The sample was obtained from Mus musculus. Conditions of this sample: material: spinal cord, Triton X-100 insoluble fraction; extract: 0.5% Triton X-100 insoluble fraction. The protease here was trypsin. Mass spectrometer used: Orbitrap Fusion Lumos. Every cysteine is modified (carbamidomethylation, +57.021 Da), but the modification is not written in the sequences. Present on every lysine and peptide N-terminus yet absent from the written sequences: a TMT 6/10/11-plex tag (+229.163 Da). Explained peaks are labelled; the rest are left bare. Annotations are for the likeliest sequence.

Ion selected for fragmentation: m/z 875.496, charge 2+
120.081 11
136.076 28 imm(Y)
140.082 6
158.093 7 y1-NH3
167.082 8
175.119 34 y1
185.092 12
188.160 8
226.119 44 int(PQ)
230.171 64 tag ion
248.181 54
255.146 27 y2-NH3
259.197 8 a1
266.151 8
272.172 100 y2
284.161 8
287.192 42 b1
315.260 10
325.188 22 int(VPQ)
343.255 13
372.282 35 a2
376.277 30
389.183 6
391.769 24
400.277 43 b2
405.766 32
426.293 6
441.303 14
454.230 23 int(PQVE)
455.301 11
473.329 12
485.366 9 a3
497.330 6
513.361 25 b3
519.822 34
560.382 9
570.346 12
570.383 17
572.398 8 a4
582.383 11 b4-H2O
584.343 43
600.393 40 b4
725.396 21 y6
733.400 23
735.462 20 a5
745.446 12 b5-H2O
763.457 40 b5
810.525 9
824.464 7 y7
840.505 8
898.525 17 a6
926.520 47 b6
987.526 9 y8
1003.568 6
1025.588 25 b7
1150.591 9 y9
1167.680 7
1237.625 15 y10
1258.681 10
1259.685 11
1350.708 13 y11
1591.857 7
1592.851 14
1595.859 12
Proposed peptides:
- GLLSYYVPQVEPR (99%)
Modifications: only the fixed ones
Formula: C79[13C]4H129N18[15N]O22
Theoretical neutral mass: 1748.9664 Da
Explained intensity: 62%
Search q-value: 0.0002
From protein: Small ribosomal subunit protein mS40 (Mrps18b, Q99N84)
Residues: 159-171
Taxon: Mus musculus
Observed mass: 1748.977 Da